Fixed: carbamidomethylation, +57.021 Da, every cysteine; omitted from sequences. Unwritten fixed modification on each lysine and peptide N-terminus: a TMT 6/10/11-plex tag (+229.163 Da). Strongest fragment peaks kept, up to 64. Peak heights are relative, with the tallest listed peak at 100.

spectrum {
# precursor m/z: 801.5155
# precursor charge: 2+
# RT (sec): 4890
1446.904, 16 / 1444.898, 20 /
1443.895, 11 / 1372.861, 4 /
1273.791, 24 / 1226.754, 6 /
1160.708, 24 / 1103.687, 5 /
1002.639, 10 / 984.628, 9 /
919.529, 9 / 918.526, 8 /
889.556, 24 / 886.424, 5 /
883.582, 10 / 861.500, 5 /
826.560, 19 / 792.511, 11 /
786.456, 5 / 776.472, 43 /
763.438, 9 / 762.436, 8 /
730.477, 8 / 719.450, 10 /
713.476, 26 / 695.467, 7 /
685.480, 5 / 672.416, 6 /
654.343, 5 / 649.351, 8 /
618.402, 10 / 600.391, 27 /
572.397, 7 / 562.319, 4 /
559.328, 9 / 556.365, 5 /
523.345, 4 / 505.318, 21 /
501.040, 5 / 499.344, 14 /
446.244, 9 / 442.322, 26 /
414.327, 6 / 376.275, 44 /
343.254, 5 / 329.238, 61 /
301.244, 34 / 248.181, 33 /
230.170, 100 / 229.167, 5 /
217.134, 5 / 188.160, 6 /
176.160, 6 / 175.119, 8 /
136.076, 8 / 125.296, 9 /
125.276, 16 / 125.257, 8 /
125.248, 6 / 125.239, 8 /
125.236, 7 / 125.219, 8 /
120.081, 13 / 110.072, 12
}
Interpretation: VIGTLLGTIEK (confidence 0.99)
Modifications: only the fixed ones; Cleavages seen: 10 of 10; Source protein: Eukaryotic translation initiation factor 3 subunit F (EIF3F, A0A8C5B2C9); Position in protein: 88-98; Taxon: Gadus morhua; Measured neutral mass: 1601.016 Da; Order not shown by the fragments: none
Peak labels: 376.275 [y1], 505.318 [y2], 618.402 [y3], 719.450 [y4], 776.472 [y5], 889.556 [y6], 1002.639 [y7], 1103.687 [y8], 1160.708 [y9], 1273.791 [y10], 329.238 [b1], 442.322 [b2], 499.344 [b3], 600.391 [b4], 713.476 [b5], 826.560 [b6], 883.582 [b7], 984.628 [b8], 1226.754 [b10], 695.467 [b5-H2O], 301.244 [a1], 414.327 [a2], 572.397 [a4], 685.480 [a5], 792.511 [precursor-H2O(2+)], 230.170 [intact tag]

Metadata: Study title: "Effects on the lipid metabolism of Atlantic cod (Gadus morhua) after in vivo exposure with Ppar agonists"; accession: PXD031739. Sample from Gadus morhua. Recorded for this sample: material: liver. The enzyme used for digestion was trypsin. MS2 spectra: HCD, acquired on Q Exactive.